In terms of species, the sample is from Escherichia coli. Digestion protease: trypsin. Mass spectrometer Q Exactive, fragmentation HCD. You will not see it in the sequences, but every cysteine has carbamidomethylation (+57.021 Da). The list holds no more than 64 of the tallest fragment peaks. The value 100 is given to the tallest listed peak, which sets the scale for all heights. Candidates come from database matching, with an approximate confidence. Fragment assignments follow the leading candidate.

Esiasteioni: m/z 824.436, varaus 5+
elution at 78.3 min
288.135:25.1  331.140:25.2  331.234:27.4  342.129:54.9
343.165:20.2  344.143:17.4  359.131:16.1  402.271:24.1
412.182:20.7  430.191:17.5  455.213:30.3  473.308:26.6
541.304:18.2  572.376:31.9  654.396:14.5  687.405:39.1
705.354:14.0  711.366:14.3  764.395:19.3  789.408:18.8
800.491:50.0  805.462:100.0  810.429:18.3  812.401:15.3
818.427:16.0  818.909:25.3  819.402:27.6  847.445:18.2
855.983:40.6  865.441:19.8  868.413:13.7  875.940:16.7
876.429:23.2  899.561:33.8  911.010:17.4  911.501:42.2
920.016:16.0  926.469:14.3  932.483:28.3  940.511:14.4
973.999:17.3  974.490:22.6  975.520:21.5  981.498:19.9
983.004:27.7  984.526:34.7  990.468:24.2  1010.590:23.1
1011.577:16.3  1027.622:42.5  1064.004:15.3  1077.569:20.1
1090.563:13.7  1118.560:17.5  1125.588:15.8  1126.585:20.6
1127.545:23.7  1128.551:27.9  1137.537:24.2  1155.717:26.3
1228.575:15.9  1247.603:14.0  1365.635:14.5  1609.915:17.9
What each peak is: int. TW at 288.14, y3 at 331.23, int. PDE at 342.13, b3 at 343.17, y4 at 402.27, b4-18 at 412.18, b4 at 430.19, int. PDEL at 455.21, y5 at 473.31, y6 at 572.38, y7 at 687.41, int. PDELKQ at 711.37, y8 at 800.49, y15^2+ at 805.46, b14^2+ at 819.40, y16^2+ at 855.98, b8 at 868.41, b15^2+ at 875.94, y9 at 899.56, y17-18^2+ at 911.01, y17-17^2+ at 911.50, y17^2+ at 920.02, b16^2+ at 932.48, b17-18^2+ at 974.00, b17-17^2+ at 974.49, y18-18^2+ at 975.52, b9 at 981.50, b17^2+ at 983.00, y18^2+ at 984.53, y10-17 at 1010.59, y10 at 1027.62, y19^2+ at 1077.57, a10 at 1090.56, b10 at 1118.56, y11 at 1155.72, b11 at 1247.60, y15 at 1609.92
Hits:
1) DINSLTSHLHEKDFLLTWEQTPDELKQVLDVAAALK (99%)
Mods: none
Explained intensity: 67%
Source protein: Putative carbamoyltransferase YgeW (ygeW, Q8X6C0)
Protein positions: 11-46
Measured neutral mass: 4117.144 Da
Order not fixed by the main ion series: D1-N3, L5-H8, K12-F14, P22-L25, A34-K36